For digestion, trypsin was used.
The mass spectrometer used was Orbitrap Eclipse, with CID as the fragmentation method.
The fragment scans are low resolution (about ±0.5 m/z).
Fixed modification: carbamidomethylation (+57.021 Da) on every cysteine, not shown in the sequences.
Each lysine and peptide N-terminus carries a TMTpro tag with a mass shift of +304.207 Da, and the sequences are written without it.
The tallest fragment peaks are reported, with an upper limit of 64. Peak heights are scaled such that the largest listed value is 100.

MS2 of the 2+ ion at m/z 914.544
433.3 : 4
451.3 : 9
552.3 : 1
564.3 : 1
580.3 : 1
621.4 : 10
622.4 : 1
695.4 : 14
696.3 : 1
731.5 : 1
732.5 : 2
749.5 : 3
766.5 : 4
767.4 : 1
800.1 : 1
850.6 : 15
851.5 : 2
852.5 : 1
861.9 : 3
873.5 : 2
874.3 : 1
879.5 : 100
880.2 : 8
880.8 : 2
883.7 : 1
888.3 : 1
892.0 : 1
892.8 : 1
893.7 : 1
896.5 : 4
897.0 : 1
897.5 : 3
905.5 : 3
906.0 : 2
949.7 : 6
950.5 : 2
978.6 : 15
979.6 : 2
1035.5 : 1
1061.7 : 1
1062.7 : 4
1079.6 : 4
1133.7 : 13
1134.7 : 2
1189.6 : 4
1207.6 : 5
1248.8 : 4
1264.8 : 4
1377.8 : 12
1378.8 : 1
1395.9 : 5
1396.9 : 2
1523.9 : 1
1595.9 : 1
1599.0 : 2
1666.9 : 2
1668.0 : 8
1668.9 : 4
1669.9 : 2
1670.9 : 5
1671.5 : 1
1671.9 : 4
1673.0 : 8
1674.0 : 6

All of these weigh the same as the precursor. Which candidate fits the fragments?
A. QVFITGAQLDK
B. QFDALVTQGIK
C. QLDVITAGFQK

Chosen: B (QFDALVTQGIK). Matched b and y ions stand at 6 for A, 20 for B and 5 for C.

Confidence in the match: high, 99%
Peaks accounted for: 879.5 = b5, 850.6 = y5, 978.6 = b6, 695.4 = b3, 1133.7 = y8, 1377.8 = b10, 621.4 = y3, 451.3 = y1, 949.7 = y6, 1207.6 = b8, 1395.9 = y10, 1264.8 = b9, 766.5 = b4, 1079.6 = b7, 1189.6 = b8-H2O, 1248.8 = y9, 905.5 = p-H2O++, 979.6 = b6 iso1, 1396.9 = y10 iso1, 1134.7 = y8 iso1, 950.5 = y6 iso1, 696.3 = b3 iso1, 767.4 = b4 iso1, 622.4 = y3 iso1